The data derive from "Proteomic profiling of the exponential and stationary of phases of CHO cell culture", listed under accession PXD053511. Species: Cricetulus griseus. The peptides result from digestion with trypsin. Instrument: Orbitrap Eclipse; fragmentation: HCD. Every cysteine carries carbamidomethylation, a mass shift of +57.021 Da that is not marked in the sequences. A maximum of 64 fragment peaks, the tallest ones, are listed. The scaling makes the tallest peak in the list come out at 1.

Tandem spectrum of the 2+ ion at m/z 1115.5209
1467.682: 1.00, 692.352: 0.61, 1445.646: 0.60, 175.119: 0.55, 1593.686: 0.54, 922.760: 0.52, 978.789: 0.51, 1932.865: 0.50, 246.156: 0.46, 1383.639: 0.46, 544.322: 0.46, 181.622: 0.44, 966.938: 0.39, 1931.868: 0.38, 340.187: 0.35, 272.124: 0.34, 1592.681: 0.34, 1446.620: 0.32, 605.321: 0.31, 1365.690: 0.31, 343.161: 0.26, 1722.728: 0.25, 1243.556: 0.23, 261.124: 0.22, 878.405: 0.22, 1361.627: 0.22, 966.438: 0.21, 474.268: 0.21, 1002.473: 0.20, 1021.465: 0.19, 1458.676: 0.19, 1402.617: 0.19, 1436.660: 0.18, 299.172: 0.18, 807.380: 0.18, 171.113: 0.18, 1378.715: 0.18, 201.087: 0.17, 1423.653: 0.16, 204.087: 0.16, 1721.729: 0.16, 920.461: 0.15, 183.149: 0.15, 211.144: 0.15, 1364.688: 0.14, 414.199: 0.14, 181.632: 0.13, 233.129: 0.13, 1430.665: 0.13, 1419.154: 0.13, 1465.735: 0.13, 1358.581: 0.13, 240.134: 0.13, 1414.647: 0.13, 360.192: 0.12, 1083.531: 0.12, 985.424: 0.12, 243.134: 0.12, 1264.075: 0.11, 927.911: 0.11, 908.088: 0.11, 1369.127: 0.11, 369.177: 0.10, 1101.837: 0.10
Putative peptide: GLQPLEFSDCYLDSPWFR
Assignment confidence: near certain, 99%
Elemental formula: C103H144N24O30S
Theoretical neutral mass: 2229.0201 Da
Precursor error: +3.2 ppm
Cleavages seen: 12 of 17
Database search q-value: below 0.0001
Peak identities:
- b2, 171.11
- y1, 175.12
- b3, 299.17
- internal PLE, 340.19
- y4, 605.32
- y5, 692.35
- y6, 807.38
- y7, 920.46
- y15++, 966.44
- y15++ M+1, 966.94
- y16-H2O++, 1021.47
- y8, 1083.53
- y9, 1243.56
- y10, 1358.58
- b12, 1423.65
- y12, 1592.68
- y12 M+1, 1593.69
- y13, 1721.73
- y13 M+1, 1722.73
- y15, 1931.87
- y15 M+1, 1932.87